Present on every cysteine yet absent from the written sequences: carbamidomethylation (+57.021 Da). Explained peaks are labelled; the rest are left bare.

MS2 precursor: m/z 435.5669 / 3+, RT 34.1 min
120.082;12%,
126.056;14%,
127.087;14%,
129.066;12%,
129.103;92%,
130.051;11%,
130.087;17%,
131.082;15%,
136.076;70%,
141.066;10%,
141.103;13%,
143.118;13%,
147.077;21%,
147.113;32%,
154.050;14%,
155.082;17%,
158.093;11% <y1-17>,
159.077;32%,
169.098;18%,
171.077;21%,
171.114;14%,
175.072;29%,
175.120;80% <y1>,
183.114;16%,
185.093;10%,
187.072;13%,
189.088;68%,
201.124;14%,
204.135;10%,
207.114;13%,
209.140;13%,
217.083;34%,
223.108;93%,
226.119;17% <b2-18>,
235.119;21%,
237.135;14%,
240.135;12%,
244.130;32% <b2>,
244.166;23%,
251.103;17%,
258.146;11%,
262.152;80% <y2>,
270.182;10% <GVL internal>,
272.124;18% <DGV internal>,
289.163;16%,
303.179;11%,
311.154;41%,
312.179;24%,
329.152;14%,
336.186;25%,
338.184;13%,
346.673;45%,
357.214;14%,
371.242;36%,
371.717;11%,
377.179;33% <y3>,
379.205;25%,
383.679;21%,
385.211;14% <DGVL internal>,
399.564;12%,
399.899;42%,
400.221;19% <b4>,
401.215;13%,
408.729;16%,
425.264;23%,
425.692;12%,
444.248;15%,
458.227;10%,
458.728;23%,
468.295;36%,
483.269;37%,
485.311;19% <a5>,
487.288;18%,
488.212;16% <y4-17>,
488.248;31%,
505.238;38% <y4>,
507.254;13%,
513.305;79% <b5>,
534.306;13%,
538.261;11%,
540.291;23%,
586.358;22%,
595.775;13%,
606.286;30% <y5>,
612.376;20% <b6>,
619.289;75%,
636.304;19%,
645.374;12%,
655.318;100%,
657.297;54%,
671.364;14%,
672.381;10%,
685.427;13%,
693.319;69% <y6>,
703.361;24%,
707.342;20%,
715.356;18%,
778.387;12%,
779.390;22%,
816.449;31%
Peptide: KDGVLVSTQDSR
Posterior probability: 99%
Mass error: +4.3 ppm; Matched intensity: 23%; Bonds covered: 9 of 11; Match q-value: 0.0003; From protein: Roundabout homolog 1 (ROBO1, Q9Y6N7); Protein positions: 490-501; Taxon: Homo sapiens; Order taken from the database: K1-D2, G3-V4

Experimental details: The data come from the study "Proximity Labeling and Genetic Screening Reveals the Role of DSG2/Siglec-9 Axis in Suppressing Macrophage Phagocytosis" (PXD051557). The sample material stems from Homo sapiens. Proteins were digested with trypsin. Spectra from Q Exactive, fragmentation method HCD.